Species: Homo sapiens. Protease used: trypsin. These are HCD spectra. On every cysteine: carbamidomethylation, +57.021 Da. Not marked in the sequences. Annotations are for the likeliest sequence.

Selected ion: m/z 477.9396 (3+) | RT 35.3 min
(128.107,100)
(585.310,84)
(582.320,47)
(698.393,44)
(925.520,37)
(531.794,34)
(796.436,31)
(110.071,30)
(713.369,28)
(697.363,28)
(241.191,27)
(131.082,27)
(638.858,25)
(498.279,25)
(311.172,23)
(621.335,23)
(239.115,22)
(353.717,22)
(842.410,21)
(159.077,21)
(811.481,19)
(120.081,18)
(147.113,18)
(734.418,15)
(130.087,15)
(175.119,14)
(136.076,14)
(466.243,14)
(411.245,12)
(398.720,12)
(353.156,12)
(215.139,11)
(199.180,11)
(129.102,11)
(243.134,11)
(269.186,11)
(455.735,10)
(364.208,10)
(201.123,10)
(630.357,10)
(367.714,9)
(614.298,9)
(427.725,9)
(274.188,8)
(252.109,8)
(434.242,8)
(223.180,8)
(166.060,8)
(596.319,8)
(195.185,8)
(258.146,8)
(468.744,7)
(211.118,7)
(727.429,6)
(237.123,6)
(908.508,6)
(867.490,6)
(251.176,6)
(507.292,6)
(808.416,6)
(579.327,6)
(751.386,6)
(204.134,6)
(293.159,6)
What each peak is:
110.071 → imm(H)
128.107 → a1
175.119 → y1
201.123 → internal LS
211.118 → internal TH-CO
215.139 → internal LT
239.115 → internal TH
241.191 → a2
251.176 → b2-H2O
252.109 → internal HN
269.186 → b2
274.188 → y2
293.159 → y5++
311.172 → b5++
353.156 → internal THN
367.714 → b6++
411.245 → y3
466.243 → internal LTHN
498.279 → y4
507.292 → b4
531.794 → y9++
582.320 → y10++
585.310 → y5
621.335 → b5
638.858 → y11++
698.393 → y6
734.418 → b6
811.481 → y7
925.520 → y8
Rank 1: (+42.01)-LLTHNLLSSHVR, 99%
Mods: acetylation on the N-terminus
Theoretical neutral mass: 1430.7994 Da
Mass error: -1.7 ppm
Protein match: Multifunctional methyltransferase subunit TRM112-like protein (TRMT112, Q9UI30)
Species: Homo sapiens
Residues the ladder does not order: none